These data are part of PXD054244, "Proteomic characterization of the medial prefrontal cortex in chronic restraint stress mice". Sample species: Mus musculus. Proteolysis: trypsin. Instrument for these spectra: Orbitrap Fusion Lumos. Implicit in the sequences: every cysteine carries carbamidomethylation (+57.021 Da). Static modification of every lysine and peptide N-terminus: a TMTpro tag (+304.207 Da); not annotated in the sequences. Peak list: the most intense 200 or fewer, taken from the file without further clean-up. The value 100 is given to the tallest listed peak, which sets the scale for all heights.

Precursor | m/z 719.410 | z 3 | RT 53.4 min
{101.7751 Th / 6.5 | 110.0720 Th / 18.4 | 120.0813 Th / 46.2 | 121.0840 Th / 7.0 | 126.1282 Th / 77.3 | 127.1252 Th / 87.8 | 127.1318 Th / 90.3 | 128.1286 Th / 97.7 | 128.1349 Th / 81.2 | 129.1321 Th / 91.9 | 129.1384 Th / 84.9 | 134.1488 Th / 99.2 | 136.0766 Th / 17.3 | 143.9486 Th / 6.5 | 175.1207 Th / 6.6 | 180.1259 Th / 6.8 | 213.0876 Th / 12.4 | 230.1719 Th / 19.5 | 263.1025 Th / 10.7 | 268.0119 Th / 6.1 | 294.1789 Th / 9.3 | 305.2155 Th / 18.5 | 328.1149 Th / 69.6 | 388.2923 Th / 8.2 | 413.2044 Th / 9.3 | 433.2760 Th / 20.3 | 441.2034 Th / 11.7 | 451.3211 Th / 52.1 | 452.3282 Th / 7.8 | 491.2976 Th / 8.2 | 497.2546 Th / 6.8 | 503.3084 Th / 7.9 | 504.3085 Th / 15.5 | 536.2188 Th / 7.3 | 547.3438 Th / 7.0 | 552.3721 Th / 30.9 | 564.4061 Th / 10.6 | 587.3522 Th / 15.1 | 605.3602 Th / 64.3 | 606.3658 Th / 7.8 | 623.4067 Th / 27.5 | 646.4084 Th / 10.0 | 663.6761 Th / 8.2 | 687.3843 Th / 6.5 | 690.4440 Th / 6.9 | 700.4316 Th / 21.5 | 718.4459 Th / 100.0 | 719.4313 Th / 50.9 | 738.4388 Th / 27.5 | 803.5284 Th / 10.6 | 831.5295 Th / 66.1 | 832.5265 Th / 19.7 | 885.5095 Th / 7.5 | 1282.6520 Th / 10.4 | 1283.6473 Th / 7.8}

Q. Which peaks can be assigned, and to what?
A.
y1: 451.32
y2: 552.37
y3: 623.41
y4: 738.44
y5: 885.51
b1: 433.28
b2: 504.31
b3: 605.36
b5: 831.53
b3-H2O: 587.35
b4-H2O: 700.43
internal-PD: 213.09
internal-FD: 263.10
internal-PDD: 328.11
internal-IPDD: 441.20
F immonium: 120.08
tag ion: 305.22
reporter: 126.13
reporter: 127.13
reporter: 127.13
reporter: 128.13
reporter: 128.13
reporter: 129.13
reporter: 129.14
reporter: 134.15
F immonium isotope: 121.08
y1 isotope: 452.33
b3 isotope: 606.37
b5 isotope: 832.53

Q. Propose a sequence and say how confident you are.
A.
#1 QATLIPDDLFDATK 0.99

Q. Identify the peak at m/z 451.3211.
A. You are looking at y1 at m/z 451.3211, which corresponds to the last residue (K), charge 1+.

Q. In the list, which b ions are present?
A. b1, b2, b3 and b5.

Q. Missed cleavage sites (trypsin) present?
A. No, none.

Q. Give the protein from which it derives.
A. Leucine-rich repeat-containing protein 40 (Lrrc40, Q9CRC8), residues 410 to 423.